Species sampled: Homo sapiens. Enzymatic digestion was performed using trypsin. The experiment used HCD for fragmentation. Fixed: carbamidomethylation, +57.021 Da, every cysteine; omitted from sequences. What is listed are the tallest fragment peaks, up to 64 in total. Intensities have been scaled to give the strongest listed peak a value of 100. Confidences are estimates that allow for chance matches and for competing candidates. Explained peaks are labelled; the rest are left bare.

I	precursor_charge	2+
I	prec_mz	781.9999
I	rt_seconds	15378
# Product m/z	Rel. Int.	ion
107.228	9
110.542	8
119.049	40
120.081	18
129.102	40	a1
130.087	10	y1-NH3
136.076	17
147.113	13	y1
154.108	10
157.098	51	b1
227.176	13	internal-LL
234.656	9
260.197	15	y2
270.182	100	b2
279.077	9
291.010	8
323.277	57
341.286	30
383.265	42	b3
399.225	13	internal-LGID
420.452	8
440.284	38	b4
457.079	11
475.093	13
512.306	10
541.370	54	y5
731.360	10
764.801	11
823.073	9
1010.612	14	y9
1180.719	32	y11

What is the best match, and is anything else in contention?
(carb)-LLLGIDILQPAIIK
Posterior probability: 0.99

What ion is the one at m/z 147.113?
m/z 147.113 is due to y1, that is, the last residue (K), charge 1+.

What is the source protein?
Fanconi anemia group D2 protein (FANCD2, Q9BXW9), residues 138 to 151.